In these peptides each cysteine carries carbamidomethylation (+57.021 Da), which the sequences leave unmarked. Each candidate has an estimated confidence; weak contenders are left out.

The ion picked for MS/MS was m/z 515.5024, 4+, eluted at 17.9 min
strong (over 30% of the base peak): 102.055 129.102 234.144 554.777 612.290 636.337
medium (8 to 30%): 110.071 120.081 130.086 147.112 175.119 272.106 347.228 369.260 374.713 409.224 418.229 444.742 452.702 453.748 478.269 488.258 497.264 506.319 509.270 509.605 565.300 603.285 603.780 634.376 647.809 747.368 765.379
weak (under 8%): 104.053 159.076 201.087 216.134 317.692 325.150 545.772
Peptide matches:
#1 RLVHQNSASDDAEASMISK | 99%
Theoretical neutral mass: 2057.9800 Da
Bonds covered: 16 of 18
Measured neutral mass: 2057.980 Da
Labelled peaks: imm E at 102.055 | imm M at 104.053 | imm H at 110.071 | y1-18 at 129.102 | y1-17 at 130.086 | y1 at 147.112 | internal SA at 159.076 | internal AE at 201.087 | y2-18 at 216.134 | y2 at 234.144 | b5^2+ at 317.692 | y3 at 347.228 | b3 at 369.260 | b6^2+ at 374.713 | b7-18^2+ at 409.224 | b7^2+ at 418.229 | b8-18^2+ at 444.742 | b8^2+ at 453.748 | y4 at 478.269 | b9-18^2+ at 488.258 | b9^2+ at 497.264 | b4 at 506.319 | b10-18^2+ at 545.772 | b10^2+ at 554.777 | y5 at 565.300 | b11-18^2+ at 603.285 | b11-17^2+ at 603.780 | b11^2+ at 612.290 | b5 at 634.376 | y6 at 636.337 | b12^2+ at 647.809 | y7-18 at 747.368 | y7 at 765.379

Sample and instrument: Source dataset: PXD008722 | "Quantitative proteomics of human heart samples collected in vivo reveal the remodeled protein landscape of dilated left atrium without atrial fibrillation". Sample origin: Homo sapiens. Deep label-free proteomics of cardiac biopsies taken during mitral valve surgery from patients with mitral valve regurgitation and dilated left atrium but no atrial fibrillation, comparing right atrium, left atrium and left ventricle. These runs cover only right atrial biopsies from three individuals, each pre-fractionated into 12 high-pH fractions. Conditions of this sample: material: right atrium biopsy; clinical group: mitral valve regurgitation; fraction: 8. Enzymatic digestion was performed using trypsin. Instrument = Q Exactive; fragmentation = HCD.